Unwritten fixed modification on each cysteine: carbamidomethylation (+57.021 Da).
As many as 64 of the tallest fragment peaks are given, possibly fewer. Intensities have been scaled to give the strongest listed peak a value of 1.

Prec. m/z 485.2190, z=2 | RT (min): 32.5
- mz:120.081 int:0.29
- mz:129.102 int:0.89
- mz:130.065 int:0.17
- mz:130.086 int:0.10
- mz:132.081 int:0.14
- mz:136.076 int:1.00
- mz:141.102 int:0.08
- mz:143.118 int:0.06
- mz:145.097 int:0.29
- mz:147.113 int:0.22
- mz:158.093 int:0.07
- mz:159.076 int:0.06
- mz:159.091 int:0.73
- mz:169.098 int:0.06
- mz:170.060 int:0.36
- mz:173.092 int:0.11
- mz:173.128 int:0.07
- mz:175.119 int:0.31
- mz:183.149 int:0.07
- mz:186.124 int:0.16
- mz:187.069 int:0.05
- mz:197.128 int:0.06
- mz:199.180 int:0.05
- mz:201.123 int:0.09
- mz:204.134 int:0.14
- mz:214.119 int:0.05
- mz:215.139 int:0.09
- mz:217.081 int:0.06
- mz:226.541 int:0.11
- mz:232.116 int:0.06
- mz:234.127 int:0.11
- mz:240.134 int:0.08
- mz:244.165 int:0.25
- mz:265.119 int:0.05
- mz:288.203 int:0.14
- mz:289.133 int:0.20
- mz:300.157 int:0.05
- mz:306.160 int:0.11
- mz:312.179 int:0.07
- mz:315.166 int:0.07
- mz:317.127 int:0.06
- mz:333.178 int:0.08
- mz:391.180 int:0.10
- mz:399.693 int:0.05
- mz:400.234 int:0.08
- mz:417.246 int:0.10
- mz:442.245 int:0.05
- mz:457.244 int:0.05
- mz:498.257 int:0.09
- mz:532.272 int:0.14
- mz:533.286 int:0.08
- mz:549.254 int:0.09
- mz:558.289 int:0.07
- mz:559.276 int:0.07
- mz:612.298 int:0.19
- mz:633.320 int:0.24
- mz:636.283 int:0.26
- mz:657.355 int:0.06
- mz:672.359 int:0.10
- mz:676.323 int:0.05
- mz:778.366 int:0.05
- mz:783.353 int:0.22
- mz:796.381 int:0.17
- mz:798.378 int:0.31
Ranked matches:
#1 WFSSEEGK (0.99)
Modified residues: none
Molecular formula: C44H60N10O15
Explained intensity: 34%
Cleavages seen: 6 of 7
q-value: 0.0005
Protein match: Asp23/Gls24 family envelope stress response protein (Ferpe_0054, H9U9M3)
Precursor neutral mass: 968.423 Da
Residues whose order the peaks leave open: S4-E5
Interpreted peaks: 120.081: Imm-F, 129.102: y1-H2O, 130.086: y1-NH3, 147.113: y1, 159.091: Imm-W, 186.124: y2-H2O, 204.134: y2, 306.160: a2, 315.166: y3-H2O, 333.178: y3, 549.254: y5, 636.283: y6, 783.353: y7

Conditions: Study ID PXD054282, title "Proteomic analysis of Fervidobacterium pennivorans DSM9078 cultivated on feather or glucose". Sample species: Fervidobacterium pennivorans DSM 9078. The proteins had been digested by trypsin. The data come from Orbitrap Exploris 480.